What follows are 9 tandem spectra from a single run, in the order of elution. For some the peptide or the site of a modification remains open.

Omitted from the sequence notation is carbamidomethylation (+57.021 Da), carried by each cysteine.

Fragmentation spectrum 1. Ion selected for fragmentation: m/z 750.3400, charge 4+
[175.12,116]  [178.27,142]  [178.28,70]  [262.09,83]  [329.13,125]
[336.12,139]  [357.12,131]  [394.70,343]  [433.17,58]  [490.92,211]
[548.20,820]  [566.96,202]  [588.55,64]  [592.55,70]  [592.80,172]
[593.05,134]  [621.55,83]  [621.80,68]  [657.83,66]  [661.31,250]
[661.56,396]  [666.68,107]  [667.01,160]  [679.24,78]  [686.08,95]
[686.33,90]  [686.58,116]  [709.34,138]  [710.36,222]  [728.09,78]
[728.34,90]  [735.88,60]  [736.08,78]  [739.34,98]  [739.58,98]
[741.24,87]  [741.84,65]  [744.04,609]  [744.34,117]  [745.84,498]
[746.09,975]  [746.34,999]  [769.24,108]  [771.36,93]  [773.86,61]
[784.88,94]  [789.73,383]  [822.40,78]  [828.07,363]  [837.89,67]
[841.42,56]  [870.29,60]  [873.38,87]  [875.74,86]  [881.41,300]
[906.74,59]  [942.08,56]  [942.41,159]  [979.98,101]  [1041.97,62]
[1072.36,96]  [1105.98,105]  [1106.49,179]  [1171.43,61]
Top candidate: CN[-17.0265]VCDHTMAVEIDRGVIQEPARCER, 70%
Annotated peaks:
175.12 → y1
394.70 → y6(2+)
657.83 → y11(2+)
735.88 → y12(2+)
490.92 → y12(3+)
566.96 → y14(3+)
666.68 → y17(3+)
710.36 → y18(3+)
744.04 → y19(3+)
789.73 → y20(3+)
828.07 → y21(3+)
881.41 → y22(3+)
661.31 → y22(4+)
686.08 → y23(4+)
357.12 → b3
769.24 → b6
870.29 → b7
1072.36 → b9
1171.43 → b10
1105.98 → b19(2+)
942.08 → b24(3+)
771.36 → y6-NH3
784.88 → y13-NH3(2+)
841.42 → y14-NH3(2+)
329.13 → a3
741.24 → a6
745.84 → precursor-H2O(4+)
746.09 → precursor-NH3(4+)
661.56 → y22(4+) iso1
667.01 → y17(3+) iso1
686.33 → y23(4+) iso1
686.58 → y23(4+) iso2
746.34 → precursor-NH3(4+) iso1
942.41 → b24(3+) iso1
1106.49 → b19(2+) iso1

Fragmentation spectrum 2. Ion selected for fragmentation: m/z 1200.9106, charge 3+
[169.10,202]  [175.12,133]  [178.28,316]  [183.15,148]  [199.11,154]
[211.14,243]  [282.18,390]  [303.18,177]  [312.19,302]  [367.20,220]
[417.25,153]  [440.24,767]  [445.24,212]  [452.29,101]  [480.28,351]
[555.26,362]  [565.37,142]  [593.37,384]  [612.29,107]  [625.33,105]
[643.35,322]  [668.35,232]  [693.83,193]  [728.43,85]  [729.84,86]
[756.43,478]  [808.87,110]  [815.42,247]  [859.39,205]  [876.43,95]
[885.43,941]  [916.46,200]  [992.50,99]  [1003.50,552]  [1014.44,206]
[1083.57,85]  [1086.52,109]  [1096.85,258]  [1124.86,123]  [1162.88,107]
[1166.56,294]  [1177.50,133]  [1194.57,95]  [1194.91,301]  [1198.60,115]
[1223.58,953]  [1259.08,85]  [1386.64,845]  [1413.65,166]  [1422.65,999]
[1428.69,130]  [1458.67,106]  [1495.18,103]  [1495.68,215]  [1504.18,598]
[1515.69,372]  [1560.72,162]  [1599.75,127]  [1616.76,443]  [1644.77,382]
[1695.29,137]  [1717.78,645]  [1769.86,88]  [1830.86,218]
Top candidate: IPTPAIYPTEDTEGNK[+42.0106]LTTEYGYSTFIDHQR via the M+1 peak, 98%
Mods: acetylation on K16
Annotated peaks:
175.12 → y1
303.18 → y2
440.24 → y3
555.26 → y4
668.35 → y5
815.42 → y6
916.46 → y7
1003.50 → y8
1166.56 → y9
1223.58 → y10
612.29 → y10(2+)
1386.64 → y11
693.83 → y11(2+)
1515.69 → y12
808.87 → y13(2+)
1717.78 → y14
859.39 → y14(2+)
1830.86 → y15
1086.52 → y18(2+)
1259.08 → y21(2+)
1422.65 → y24(2+)
1504.18 → y25(2+)
1560.72 → y26(2+)
1644.77 → y28(2+)
1096.85 → y28(3+)
1695.29 → y29(2+)
1162.88 → y30(3+)
211.14 → b2
312.19 → b3
480.28 → b5
593.37 → b6
756.43 → b7
1083.57 → b10
1198.60 → b11
1428.69 → b13
1599.75 → b15
1769.86 → b16
885.43 → b16(2+)
992.50 → b18(2+)
1413.65 → y24-H2O(2+)
1495.18 → y25-H2O(2+)
1495.68 → y25-NH3(2+)
876.43 → b16-H2O(2+)
183.15 → a2
452.29 → a5
565.37 → a6
728.43 → a7
1194.57 → precursor-H2O(3+)
1194.91 → precursor-NH3(3+)
169.10 → PA internal
199.11 → PT internal
282.18 → PAI internal
367.20 → PTPA internal
445.24 → PAIY internal
643.35 → PTPAIY internal

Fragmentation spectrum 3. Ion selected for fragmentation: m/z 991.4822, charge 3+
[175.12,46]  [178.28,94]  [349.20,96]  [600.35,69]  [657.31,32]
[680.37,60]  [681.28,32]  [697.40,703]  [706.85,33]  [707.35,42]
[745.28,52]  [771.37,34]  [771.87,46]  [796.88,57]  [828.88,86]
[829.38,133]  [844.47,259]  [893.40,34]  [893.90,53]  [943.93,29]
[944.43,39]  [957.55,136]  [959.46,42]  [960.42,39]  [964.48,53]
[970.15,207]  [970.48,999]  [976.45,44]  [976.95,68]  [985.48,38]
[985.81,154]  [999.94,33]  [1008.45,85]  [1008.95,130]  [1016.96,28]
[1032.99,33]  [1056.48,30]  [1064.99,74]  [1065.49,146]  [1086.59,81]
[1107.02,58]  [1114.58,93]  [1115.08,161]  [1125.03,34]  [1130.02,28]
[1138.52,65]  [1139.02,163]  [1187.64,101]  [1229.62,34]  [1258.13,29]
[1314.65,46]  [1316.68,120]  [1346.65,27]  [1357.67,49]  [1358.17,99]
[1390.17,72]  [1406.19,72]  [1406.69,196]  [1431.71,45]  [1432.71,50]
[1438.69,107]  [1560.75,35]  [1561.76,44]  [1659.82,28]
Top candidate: PPSSM[+15.9949]NDALREVVEDETELFPPNLTR, 90%
Mods: oxidation on M5 | Mass error: +0.5 ppm
Annotated peaks:
175.12 → y1
600.35 → y5
697.40 → y6
349.20 → y6(2+)
844.47 → y7
957.55 → y8
1086.59 → y9
1187.64 → y10
1316.68 → y11
1431.71 → y12
1560.75 → y13
1659.82 → y14
1114.58 → y19(2+)
745.28 → b7
657.31 → b12(2+)
706.85 → b13(2+)
771.37 → b14(2+)
828.88 → b15(2+)
893.40 → b16(2+)
943.93 → b17(2+)
1008.45 → b18(2+)
1064.99 → b19(2+)
1138.52 → b20(2+)
680.37 → y6-NH3
707.35 → y12-H2O(2+)
771.87 → y13-H2O(2+)
681.28 → b7-CH4SO
999.94 → b18-NH3(2+)
1056.48 → b19-NH3(2+)
1130.02 → b20-NH3(2+)
970.15 → precursor-CH4SO(3+)
985.48 → precursor-H2O(3+)
985.81 → precursor-NH3(3+)
829.38 → b15(2+) iso1
893.90 → b16(2+) iso1
944.43 → b17(2+) iso1
1008.95 → b18(2+) iso1
1065.49 → b19(2+) iso1
1115.08 → y19(2+) iso1
1139.02 → b20(2+) iso1
1432.71 → y12 iso1
1561.76 → y13 iso1

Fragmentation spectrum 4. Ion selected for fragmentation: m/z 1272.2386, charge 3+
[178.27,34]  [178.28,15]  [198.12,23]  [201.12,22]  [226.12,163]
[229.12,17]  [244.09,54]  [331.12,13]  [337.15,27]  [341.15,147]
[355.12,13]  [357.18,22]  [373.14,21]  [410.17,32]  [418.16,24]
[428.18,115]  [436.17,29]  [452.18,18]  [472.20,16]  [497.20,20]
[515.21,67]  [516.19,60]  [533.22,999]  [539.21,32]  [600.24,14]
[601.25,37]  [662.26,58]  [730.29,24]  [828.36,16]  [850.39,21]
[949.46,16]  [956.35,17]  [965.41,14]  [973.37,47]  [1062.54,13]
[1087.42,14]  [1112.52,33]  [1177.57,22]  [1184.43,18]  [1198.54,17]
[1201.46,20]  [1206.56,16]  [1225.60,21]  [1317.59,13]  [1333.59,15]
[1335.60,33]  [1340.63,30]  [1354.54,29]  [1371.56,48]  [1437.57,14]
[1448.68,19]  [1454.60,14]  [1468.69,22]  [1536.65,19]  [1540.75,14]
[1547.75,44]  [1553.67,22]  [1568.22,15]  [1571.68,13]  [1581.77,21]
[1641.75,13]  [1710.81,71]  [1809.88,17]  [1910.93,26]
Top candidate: DLENEENENNK[+42.0106]TVYVIHPNCEVLDQLEPQDSS via the M+1 peak, 75%; or DLENEENENNK[+42.0106]TVYVIHPN[+0.9840]CEVLDQLEPQDSS, 10%
Annotated peaks, assuming the first:
436.17 → y4
533.22 → y5
662.26 → y6
229.12 → b2
472.20 → b4
601.25 → b5
730.29 → b6
973.37 → b8
1087.42 → b9
1201.46 → b10
1371.56 → b11
1571.68 → b13
418.16 → y4-H2O
515.21 → y5-H2O
516.19 → y5-NH3
956.35 → b8-NH3
1184.43 → b10-NH3
1354.54 → b11-NH3
1454.60 → b12-H2O
1553.67 → b13-H2O
1333.59 → b22-NH3(2+)
1568.22 → b26-NH3(2+)
201.12 → a2
198.12 → PQ-CO internal
226.12 → PQ internal
244.09 → EN internal
331.12 → QDS internal
341.15 → PQD internal
355.12 → ENE-H2O internal
357.18 → LEN internal
373.14 → ENE internal
428.18 → PQDS internal
600.24 → PNCEV internal

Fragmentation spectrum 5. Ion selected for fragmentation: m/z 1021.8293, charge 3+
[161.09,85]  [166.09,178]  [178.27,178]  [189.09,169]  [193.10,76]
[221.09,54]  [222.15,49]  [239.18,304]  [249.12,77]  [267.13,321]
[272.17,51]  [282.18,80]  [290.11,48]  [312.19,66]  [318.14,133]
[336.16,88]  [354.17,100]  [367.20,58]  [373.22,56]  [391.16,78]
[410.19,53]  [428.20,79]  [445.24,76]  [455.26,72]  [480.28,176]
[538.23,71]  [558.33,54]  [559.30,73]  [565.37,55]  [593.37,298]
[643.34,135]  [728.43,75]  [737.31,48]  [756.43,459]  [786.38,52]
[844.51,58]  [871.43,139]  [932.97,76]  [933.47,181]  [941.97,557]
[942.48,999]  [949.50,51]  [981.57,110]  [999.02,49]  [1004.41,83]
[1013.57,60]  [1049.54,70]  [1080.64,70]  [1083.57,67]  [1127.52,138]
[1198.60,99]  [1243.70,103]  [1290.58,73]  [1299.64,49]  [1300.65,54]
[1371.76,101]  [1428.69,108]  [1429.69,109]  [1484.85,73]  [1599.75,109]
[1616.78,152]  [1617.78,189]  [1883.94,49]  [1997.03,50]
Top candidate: IPTPAIYPTEDTEGNK[+42.0106]LTTEYGYSTFI, 90%
Mods: acetylation on K16 | Mass error: +0.4 ppm
Annotated peaks:
312.19 → b3
480.28 → b5
593.37 → b6
756.43 → b7
1083.57 → b10
1198.60 → b11
1299.64 → b12
1428.69 → b13
1599.75 → b15
941.97 → b17(2+)
1617.78 → y14-H2O
932.97 → b17-H2O(2+)
565.37 → a6
728.43 → a7
282.18 → PAI internal
318.14 → STF-H2O internal
336.16 → STF internal
367.20 → PTPA internal
445.24 → PAIY internal
455.26 → GNK[+42.0106]L internal
643.34 → PTPAIY internal
942.48 → b17(2+) iso1
1300.65 → b12 iso1
1429.69 → b13 iso1

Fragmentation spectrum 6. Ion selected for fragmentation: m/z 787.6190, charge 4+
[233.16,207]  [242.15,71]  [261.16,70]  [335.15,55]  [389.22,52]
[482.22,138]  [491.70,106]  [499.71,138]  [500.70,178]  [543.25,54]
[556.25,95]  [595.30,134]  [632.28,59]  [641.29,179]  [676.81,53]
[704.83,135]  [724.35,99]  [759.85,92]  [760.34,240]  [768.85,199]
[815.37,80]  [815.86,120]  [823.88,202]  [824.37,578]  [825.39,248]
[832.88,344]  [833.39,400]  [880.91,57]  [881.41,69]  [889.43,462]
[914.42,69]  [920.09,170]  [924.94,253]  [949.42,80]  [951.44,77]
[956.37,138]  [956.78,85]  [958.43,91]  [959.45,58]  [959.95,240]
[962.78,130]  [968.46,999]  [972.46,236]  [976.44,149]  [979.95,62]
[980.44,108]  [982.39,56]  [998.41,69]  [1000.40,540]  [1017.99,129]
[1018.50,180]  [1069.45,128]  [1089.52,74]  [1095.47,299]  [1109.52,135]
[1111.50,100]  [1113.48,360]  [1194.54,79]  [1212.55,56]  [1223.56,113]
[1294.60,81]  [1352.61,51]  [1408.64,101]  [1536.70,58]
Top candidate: FLQGTQADDLVSAIQQNANHFTELFCR with an aluminium ion in place of three protons (+23.958 Da) (unlocalised), 90%
Annotated peaks:
335.15 → y2
482.22 → y3
595.30 → y4
724.35 → y5
825.39 → y6
972.46 → y7
1109.52 → y8
1223.56 → y9
1294.60 → y10
1408.64 → y11
704.83 → y11(2+)
1536.70 → y12
768.85 → y12(2+)
832.88 → y13(2+)
889.43 → y14(2+)
924.94 → y15(2+)
968.46 → y16(2+)
1017.99 → y17(2+)
261.16 → b2
389.22 → b3
1000.40 → b9
1113.48 → b10
1212.55 → b11
759.85 → y12-H2O(2+)
760.34 → y12-NH3(2+)
823.88 → y13-H2O(2+)
824.37 → y13-NH3(2+)
880.91 → y14-NH3(2+)
959.45 → y16-H2O(2+)
959.95 → y16-NH3(2+)
982.39 → b9-H2O
1095.47 → b10-H2O
1194.54 → b11-H2O
1352.61 → b13-H2O
233.16 → a2
242.15 → LQ internal
833.39 → y13(2+) iso1
881.41 → y14-NH3(2+) iso1
1018.50 → y17(2+) iso1

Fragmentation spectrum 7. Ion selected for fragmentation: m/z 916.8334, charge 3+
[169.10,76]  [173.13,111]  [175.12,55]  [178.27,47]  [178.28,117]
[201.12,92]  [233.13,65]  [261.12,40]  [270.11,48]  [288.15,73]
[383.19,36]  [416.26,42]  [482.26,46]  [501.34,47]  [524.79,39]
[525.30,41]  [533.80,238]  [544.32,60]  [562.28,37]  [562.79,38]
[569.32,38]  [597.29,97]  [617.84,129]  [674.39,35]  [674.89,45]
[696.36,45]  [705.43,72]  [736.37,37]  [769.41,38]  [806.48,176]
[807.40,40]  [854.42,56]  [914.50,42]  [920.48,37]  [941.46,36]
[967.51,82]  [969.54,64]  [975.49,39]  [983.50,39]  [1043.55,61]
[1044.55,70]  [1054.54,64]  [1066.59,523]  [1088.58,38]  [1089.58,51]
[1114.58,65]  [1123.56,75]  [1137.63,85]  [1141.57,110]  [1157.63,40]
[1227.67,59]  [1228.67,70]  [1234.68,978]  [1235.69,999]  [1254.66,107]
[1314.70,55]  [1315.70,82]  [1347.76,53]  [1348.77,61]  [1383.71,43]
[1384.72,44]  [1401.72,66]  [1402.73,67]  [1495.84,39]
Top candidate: SLSPGDIVDVTGIFLPAPYTGFK[+42.0106]ALK, 55%; or SLSPGDIVDVTGIFLPAPYTGFKALK[+42.0106], 35%
Annotated peaks, assuming the first:
501.34 → y4
705.43 → y6
806.48 → y7
969.54 → y8
1066.59 → y9
533.80 → y9(2+)
1137.63 → y10
569.32 → y10(2+)
1234.68 → y11
617.84 → y11(2+)
1347.76 → y12
674.39 → y12(2+)
201.12 → b2
288.15 → b3
769.41 → b8
983.50 → b10
1141.57 → b12
1254.66 → b13
1401.72 → b14
524.79 → y9-H2O(2+)
1123.56 → b12-H2O
1383.71 → b14-H2O
173.13 → a2
169.10 → PA internal
233.13 → PY-CO internal
261.12 → PY internal
270.11 → PGD internal
383.19 → PGDI internal
482.26 → PGDIV internal
597.29 → PGDIVD internal
736.37 → PYTGFK[+42.0106] internal
525.30 → y9-H2O(2+) iso1
674.89 → y12(2+) iso1
1235.69 → y11 iso1
1348.77 → y12 iso1
1384.72 → b14-H2O iso1
1402.73 → b14 iso1

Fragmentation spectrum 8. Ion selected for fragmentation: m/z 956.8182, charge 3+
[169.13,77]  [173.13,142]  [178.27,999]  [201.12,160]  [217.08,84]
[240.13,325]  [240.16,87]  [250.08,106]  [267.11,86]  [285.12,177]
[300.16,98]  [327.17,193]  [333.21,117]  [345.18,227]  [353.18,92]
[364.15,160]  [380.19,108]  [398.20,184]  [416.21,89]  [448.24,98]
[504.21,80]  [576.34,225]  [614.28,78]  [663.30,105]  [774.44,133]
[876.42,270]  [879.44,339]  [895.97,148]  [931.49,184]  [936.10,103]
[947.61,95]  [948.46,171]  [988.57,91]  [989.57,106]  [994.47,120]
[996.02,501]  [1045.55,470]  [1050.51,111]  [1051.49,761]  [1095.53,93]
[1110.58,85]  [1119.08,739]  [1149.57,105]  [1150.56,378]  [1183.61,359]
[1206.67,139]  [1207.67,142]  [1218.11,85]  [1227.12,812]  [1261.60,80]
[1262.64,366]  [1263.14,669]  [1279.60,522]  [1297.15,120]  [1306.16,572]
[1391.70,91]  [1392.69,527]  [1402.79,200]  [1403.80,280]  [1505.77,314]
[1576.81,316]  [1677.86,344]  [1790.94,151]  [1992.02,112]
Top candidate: GSISASEFVEALTALLEVGN[+0.9840]STDKDSVK, 99%
Mods: deamidation on N20 | Mass error: +1.4 ppm
Annotated peaks:
333.21 → y3
448.24 → y4
576.34 → y5
879.44 → y8
994.47 → y9
1051.49 → y10
1150.56 → y11
1279.60 → y12
1392.69 → y13
1505.77 → y14
1576.81 → y15
1677.86 → y16
1790.94 → y17
895.97 → y17(2+)
931.49 → y18(2+)
996.02 → y19(2+)
1045.55 → y20(2+)
1119.08 → y21(2+)
1183.61 → y22(2+)
1227.12 → y23(2+)
1262.64 → y24(2+)
1306.16 → y25(2+)
345.18 → b4
416.21 → b5
1261.60 → y12-H2O
1110.58 → y21-NH3(2+)
1218.11 → y23-H2O(2+)
1297.15 → y25-H2O(2+)
240.13 → b3-H2O
327.17 → b4-H2O
398.20 → b5-H2O
614.28 → b7-H2O
173.13 → SI-CO internal
201.12 → SI internal
217.08 → SE internal
300.16 → VEA internal
364.15 → SEF internal
1263.14 → y24(2+) iso1

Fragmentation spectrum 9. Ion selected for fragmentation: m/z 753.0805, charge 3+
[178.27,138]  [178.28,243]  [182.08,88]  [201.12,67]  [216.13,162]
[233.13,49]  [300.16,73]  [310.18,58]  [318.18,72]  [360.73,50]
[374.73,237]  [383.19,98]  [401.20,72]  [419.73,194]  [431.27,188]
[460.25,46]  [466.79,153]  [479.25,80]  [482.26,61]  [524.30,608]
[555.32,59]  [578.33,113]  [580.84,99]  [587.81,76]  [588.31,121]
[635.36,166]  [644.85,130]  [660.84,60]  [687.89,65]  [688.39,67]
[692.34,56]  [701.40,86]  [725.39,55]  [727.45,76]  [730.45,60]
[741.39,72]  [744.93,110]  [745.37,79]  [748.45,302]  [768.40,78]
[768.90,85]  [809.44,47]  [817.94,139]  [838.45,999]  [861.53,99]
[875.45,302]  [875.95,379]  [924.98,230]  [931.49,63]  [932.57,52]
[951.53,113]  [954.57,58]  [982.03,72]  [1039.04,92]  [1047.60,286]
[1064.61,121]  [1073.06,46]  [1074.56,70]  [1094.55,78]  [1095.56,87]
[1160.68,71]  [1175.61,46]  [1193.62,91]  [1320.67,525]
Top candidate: EASLVGFINYVLIPYFNK[+42.0106]K, 65%; or EASLVGFINYVLIPYFNKK[+42.0106], 20%
Annotated peaks, assuming the first:
216.13 → y3(2+)
578.33 → y4
741.39 → y5
838.45 → y6
419.73 → y6(2+)
951.53 → y7
1064.61 → y8
401.20 → b4
931.49 → b9
1094.55 → b10
1193.62 → b11
1047.60 → y8-NH3
524.30 → y8-NH3(2+)
383.19 → b4-H2O
482.26 → b5-H2O
1175.61 → b11-H2O
692.34 → PYFNK[+42.0106] internal
1095.56 → b10 iso1

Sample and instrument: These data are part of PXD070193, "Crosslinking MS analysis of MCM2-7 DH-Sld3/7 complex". The sample is from Saccharomyces cerevisiae. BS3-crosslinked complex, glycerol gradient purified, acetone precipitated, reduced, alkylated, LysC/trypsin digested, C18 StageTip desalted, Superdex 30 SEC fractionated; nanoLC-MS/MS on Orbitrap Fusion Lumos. Conditions of this sample: run type: fraction series; material: purified MCM2-7 double hexamer-Sld3/Sld7 protein complex; treatment: BS3 crosslinking; dose: 5 mM BS3; extract: tryptic peptides, size exclusion enriched crosslinked peptides; fraction: SEC fraction 7. Digestion: trypsin. Instrument: Orbitrap Fusion Lumos.